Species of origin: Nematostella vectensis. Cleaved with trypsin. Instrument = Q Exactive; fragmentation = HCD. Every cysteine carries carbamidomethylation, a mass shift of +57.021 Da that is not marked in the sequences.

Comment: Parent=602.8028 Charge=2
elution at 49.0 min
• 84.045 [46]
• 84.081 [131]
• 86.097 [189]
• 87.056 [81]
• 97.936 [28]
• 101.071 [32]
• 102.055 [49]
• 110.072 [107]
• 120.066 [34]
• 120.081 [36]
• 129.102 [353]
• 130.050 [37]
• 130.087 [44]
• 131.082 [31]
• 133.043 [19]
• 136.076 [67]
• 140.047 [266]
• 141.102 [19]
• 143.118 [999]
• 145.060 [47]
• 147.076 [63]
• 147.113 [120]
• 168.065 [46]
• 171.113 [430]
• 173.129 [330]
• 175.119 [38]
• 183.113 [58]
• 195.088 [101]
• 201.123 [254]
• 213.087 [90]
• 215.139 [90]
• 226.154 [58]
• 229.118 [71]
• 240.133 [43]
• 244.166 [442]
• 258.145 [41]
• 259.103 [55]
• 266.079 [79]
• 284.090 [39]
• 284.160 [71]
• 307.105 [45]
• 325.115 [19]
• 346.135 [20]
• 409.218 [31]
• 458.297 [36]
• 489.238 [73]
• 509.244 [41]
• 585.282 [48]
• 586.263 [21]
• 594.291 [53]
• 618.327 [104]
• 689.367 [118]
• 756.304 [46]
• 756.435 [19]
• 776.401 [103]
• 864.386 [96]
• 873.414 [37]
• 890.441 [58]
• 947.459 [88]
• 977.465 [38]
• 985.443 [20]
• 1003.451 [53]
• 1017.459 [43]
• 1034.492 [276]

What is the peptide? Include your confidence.
AVSGNSACTLPK 99%

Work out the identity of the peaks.
143.118: a2
244.166: y2
171.113: b2
129.102: y1-H2O
1034.492: y10
86.097: L/I immonium
84.081: K-NH3 immonium
147.113: y1
689.367: y6
618.327: y5
776.401: y7
215.139: internal TL
947.459: y9
87.056: N immonium
226.154: y2-H2O
890.441: y8
259.103: internal SGN
594.291: prec-NH3 2+
145.060: internal SG
130.087: y1-NH3
1017.459: y10-NH3
240.133: b3-H2O
258.145: b3
873.414: y8-NH3
458.297: y4
346.135: internal SGNS
133.043: C(cam) immonium